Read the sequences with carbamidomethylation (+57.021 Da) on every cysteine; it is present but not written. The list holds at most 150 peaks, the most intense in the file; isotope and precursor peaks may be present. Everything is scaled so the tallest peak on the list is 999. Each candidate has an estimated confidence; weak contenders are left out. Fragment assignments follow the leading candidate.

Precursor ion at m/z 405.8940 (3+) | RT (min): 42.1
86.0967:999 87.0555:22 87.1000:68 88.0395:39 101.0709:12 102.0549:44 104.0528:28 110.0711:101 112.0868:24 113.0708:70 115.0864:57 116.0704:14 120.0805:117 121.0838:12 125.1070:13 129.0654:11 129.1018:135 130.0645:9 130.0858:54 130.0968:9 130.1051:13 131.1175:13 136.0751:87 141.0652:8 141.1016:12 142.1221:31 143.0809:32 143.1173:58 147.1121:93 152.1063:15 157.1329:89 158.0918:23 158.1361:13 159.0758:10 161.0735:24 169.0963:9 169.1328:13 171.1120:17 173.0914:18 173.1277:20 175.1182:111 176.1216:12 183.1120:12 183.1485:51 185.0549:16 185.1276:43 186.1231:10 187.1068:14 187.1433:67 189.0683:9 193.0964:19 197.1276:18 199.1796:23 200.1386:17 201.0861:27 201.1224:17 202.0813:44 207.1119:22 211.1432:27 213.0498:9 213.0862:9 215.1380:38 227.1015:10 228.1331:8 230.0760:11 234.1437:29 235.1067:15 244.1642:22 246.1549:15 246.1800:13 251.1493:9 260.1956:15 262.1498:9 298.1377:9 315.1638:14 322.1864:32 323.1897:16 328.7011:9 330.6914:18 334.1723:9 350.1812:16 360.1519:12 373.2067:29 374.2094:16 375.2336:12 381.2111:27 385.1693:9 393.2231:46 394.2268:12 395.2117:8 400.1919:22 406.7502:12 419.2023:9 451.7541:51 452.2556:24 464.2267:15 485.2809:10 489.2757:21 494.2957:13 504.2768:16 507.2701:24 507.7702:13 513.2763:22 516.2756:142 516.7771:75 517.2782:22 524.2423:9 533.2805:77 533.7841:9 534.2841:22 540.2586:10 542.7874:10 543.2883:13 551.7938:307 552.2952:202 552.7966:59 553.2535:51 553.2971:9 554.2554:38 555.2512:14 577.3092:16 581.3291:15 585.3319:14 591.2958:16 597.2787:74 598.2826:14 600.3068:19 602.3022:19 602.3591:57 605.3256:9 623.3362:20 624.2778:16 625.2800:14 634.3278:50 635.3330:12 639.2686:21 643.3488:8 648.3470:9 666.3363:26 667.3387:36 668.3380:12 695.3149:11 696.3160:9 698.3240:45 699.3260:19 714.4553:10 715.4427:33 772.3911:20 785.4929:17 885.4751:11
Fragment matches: {"175.12": "y1+ +R", "262.15": "y2+ +S", "375.23": "y3+ +I", "504.28": "y4+ +E", "330.69": "y5++ +R", "395.21": "y6++ +E", "451.75": "y7++ +I", "516.28": "y8++ +E", "551.79": "y9++ +A", "185.13": "b2+ +IA", "158.09": "y1-NH3+", "643.35": "y5-NH3+", "772.39": "y6-NH3+", "885.48": "y7-NH3+", "507.27": "y8-H2O++", "542.79": "y9-H2O++", "157.13": "a2+", "173.09": "internal AE-CO", "173.13": "internal IS-CO", "183.11": "internal IS-H2O", "201.09": "internal AE", "201.12": "internal IS", "86.10": "imm(L/I)", "102.05": "imm(E)", "112.09": "imm(R-NH3)", "87.10": "imm(L/I) isotope", "158.14": "a2+ isotope", "176.12": "y1+ isotope", "452.26": "y7++ isotope", "507.77": "y8-H2O++ isotope", "516.78": "y8++ isotope", "517.28": "y8++ 2nd isotope", "543.29": "y9-H2O++ isotope", "552.30": "y9++ isotope", "552.80": "y9++ 2nd isotope", "553.30": "y9++ 3rd isotope"}
Candidate peptides:
1. IAEIEREISR: 99%
Molecular formula: C51H90N16O18 | Calculated mass: 1214.6619 Da | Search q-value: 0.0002 | Order taken from the database: none

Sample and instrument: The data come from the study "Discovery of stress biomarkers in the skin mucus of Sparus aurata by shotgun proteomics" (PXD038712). The sample comes from Sparus aurata. Conditions of this sample: material: skin mucus; treatment: hypoxia. Protease: trypsin. MS/MS acquired on Q Exactive.